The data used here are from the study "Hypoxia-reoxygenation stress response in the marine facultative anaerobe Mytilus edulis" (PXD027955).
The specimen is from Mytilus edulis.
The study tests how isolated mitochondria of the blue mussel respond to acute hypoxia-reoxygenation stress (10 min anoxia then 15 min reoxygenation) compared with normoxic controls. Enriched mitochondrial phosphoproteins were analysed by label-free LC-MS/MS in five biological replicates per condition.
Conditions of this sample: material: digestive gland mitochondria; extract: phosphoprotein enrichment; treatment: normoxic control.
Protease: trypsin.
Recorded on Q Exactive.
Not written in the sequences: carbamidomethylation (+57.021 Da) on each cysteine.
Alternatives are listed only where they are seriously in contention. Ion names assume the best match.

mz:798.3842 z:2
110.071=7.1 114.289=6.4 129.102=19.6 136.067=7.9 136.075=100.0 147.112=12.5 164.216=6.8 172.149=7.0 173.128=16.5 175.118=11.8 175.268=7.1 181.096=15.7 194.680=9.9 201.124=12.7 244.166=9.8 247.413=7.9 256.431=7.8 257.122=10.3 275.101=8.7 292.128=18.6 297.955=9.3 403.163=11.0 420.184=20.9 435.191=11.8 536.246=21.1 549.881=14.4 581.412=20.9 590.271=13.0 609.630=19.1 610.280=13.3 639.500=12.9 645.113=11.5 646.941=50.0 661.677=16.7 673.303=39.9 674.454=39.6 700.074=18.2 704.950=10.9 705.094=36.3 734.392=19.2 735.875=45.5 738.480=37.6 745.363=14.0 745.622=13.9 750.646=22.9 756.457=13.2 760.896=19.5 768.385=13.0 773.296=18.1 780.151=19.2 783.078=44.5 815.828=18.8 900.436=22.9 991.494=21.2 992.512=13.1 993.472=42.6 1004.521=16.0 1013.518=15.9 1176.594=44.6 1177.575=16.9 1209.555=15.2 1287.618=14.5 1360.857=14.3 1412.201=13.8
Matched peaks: 110.071 [immonium H]; 129.102 [y1-H2O]; 136.075 [immonium Y]; 147.112 [y1]; 275.101 [b2-NH3]; 292.128 [b2]; 403.163 [b3-NH3]; 420.184 [b3]; 536.246 [y4]; 673.303 [y5]; 768.385 [y6-H2O]; 900.436 [y7]; 1013.518 [y8]; 1176.594 [y9]; 1287.618 [y10-NH3]
Proposed sequence: YQQYLNLHTCQK, 99%
Chemical formula: C70H106N20O21S
Precursor error: -1.5 ppm
Matched intensity: 30%
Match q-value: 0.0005
Source protein: Tetraspanin (MEDL_15272, A0A8S3R0P9)
Species: Mytilus edulis
Residues whose order the peaks leave open: Y1-Q2, N6-L7, T9-Q11